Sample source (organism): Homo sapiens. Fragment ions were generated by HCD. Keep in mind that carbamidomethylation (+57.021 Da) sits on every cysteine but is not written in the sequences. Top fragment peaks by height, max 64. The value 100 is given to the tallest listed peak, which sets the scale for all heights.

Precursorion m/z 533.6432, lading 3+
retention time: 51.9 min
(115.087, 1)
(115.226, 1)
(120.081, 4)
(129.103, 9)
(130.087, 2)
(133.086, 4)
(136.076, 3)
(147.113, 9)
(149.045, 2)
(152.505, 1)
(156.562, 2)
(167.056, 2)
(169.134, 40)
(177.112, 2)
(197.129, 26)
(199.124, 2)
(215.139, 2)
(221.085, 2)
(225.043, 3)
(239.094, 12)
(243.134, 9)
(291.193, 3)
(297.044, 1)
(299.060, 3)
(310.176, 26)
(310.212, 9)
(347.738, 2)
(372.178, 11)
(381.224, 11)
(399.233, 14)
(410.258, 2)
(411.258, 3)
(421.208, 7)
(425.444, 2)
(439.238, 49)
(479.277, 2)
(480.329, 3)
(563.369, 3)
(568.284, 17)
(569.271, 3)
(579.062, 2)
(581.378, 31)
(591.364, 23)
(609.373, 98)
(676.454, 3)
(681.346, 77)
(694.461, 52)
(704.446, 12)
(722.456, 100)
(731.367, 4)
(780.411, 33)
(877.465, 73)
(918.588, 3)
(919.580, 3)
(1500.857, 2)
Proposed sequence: ELRPLIPVLEEYK
Match confidence: high
Other contenders: nothing close
Modified residues: none
Elemental formula: C75H123N17O21
Mass error: -0.1 ppm
Intensity explained: 88%
Protein: Noelin (OLFM1, Q99784)
Observed mass: 1597.908 Da
Order not shown by the fragments: E1-L2, P4-L5, L9-E11
Peak labels: y1 = 147.113, y2 = 310.176, y5 = 681.346, y6 = 780.411, y7 = 877.465, y7^2 = 439.238, b2 = 243.134, b3 = 399.233, b5 = 609.373, b6 = 722.456, b7^2 = 410.258, y1-H2O = 129.103, y1-NH3 = 130.087, y3-H2O = 421.208, b3-H2O = 381.224, b5-H2O = 591.364, b6-H2O = 704.446, a2 = 215.139, a5 = 581.378, a6 = 694.461, int. PV-CO = 169.134, int. PV = 197.129, int. IPV = 310.212, int. LEE = 372.178, int. LRPL = 480.329, Y immonium = 136.076